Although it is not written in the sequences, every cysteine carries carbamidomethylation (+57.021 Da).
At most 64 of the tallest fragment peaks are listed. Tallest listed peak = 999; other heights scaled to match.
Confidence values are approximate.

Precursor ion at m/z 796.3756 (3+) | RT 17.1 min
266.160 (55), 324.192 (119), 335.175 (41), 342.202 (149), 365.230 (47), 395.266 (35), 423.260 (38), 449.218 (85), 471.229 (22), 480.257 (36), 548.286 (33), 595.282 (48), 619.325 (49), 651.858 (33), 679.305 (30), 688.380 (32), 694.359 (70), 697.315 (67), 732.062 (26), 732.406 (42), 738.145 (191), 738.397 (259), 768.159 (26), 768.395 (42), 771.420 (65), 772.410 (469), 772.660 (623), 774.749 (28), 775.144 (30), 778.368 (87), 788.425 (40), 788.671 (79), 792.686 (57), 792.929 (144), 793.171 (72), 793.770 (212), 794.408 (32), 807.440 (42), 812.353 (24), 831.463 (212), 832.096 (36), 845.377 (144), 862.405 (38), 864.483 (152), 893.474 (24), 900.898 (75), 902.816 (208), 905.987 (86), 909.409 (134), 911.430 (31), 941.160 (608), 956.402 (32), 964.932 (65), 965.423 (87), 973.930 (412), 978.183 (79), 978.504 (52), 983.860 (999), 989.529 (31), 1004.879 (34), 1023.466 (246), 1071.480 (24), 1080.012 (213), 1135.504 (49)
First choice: EVLVEQGRPEDGTDNEAVNMGK
ID confidence: high, 99%
Other possibilities: none found
Mods: none
Error: -0.9 ppm
Protein: Heavy metal efflux pump, CzcA family (MXAN_7437, Q1CVN1)
Taxon: Myxococcus xanthus
Precursor neutral mass: 2386.105 Da
Order not shown by the fragments: E1-V2, G7-D11, G12-D14, N15-E16, M20-K22
Peak assignments:
324.192: b3-H2O
335.175: y3
342.202: b3
423.260: b4-H2O
449.218: y4
471.229: internal EQGR
548.286: y5
619.325: y6
845.377: y16^2+
862.405: y8
900.898: y17-NH3^2+
909.409: y17^2+
964.932: y18-H2O^2+
965.423: y18-NH3^2+
973.930: y18^2+
1023.466: y19^2+
1080.012: y20^2+
1135.504: y11

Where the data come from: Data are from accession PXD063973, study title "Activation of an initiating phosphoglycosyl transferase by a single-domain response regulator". The analysed material came from Myxococcus xanthus DK 1622. Sample details: strain: DK1622 background; material: cells. Proteins were digested with trypsin. MS2 spectra: HCD, acquired on Orbitrap Exploris 480.